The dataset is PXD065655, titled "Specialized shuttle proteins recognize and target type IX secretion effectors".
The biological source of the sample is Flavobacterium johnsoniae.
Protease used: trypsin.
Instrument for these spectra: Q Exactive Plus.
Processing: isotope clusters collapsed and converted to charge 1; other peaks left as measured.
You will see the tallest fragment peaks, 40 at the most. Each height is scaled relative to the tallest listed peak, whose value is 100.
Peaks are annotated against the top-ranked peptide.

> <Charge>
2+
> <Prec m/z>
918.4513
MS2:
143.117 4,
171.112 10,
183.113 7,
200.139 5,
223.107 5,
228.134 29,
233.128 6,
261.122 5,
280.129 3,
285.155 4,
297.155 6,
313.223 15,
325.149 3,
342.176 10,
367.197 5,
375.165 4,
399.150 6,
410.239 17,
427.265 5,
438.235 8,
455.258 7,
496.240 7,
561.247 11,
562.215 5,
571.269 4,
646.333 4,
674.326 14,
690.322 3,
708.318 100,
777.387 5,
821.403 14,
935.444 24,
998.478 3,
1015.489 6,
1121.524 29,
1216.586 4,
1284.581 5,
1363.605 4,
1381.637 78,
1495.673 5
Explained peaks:
- 143.117: a2
- 171.112: b2
- 200.139: a3
- 228.134: b3
- 233.128: int. PY-CO
- 261.122: int. PY
- 285.155: int. GLN
- 342.176: int. GGLN
- 367.197: y2
- 375.165: int. NPY
- 427.265: a5
- 438.235: b5-NH3
- 455.258: b5
- 496.240: y3
- 561.247: int. NPYW
- 674.326: int. PYWNI
- 708.318: y5
- 821.403: y6
- 935.444: y7
- 998.478: b9-NH3
- 1015.489: b9
- 1121.524: y8
- 1284.581: y9
- 1381.637: y10
- 1495.673: y11
Sequence: LGGLNPYWNIPDEYK[+57.0215] - tentative / LGGLNPYWNIPDE[+57.0215]YK - speculative
Same sequence; the site is what is uncertain.
Measured neutral mass: 1834.888 Da